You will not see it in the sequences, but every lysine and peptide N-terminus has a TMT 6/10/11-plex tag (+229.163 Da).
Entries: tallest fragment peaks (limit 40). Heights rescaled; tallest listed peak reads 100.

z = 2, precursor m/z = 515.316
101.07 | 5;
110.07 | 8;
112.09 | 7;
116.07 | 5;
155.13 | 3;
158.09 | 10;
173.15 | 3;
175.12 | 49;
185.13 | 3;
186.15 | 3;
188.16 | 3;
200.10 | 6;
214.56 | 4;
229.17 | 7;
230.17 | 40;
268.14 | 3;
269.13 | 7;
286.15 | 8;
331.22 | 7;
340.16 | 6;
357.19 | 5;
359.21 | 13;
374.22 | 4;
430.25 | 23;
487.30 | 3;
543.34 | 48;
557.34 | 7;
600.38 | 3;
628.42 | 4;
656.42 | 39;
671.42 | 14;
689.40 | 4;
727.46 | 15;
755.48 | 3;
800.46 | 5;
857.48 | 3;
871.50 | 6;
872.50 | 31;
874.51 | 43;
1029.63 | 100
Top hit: EALLAQR [0.99]
PTMs: only the fixed ones | Molecular formula: C42[13C]4H81N12[15N]O13 | Share of listed intensity explained: 72% | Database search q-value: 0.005 | Protein: A-kinase anchor protein 13 (AKAP13, Q12802) | Taxon: Homo sapiens | Measured neutral mass: 1028.617 Da
Fragment assignments:
- precursor, 1029.63
- y1, 175.12
- b3, 543.34
- cleaved tag, 230.17
- b4, 656.42
- b2, 430.25
- b5, 727.46
- y6, 671.42
- b1, 359.21
- y1-NH3, 158.09
- y2-NH3, 286.15
- a1, 331.22
- Imm-R-NH3, 112.09
- int(AQ), 200.10
- Imm-Q, 101.07
- y3-NH3, 357.19
- y3, 374.22
- a4, 628.42
- int(AL), 185.13
- y4, 487.30
- y5, 600.38

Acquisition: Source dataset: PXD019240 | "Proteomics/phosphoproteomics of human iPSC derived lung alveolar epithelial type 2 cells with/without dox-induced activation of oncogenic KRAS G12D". This one is from Homo sapiens. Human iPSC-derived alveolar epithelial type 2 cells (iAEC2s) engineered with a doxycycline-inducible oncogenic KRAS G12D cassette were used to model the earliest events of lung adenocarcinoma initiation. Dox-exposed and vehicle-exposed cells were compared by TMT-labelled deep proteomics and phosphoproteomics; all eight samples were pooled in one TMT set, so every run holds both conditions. Experimental condition: strain: iPSC line with NKX2-1 GFP and SFTPC tdTomato reporters; material: iPSC-derived alveolar epithelial type 2 cells; genotype: doxycycline-inducible KRAS G12D in AAVS1; extract: whole proteome; tmt mix: doxycycline vs vehicle. Digestion: trypsin. Acquired on Q Exactive HF-X. Note that fragments of known charge are reported as if singly charged.